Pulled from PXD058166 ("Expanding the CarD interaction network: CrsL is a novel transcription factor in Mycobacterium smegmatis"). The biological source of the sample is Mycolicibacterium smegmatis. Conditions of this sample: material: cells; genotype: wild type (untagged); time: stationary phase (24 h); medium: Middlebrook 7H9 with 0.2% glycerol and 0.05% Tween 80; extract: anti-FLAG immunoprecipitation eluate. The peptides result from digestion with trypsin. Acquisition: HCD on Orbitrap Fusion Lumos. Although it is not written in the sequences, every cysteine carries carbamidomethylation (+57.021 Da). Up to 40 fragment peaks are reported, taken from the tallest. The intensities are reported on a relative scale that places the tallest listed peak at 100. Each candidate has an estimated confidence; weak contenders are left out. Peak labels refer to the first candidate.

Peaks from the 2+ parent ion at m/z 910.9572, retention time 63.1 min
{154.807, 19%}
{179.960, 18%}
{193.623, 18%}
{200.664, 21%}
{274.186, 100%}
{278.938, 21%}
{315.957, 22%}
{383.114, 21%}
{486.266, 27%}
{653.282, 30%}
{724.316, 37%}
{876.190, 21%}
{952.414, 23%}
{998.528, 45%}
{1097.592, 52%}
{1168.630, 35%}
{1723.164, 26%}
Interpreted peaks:
274.186: y2
486.266: y4
998.528: y9
1097.592: y10
1168.630: y11
653.282: b5
724.316: b6
Candidates:
1. (-17.03)-QFWAHAVENGVLPDVR - fairly high
Molecular formula: C84H121N23O23; Share of listed intensity explained: 61%; Bonds covered: 5 of 15; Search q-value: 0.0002; Protein: Probable malate:quinone oxidoreductase (mqo, A0QVL2); Precursor neutral mass: 1819.900 Da; Order not shown by the fragments: Q1-H5, E8-L12, P13-D14, V15-R16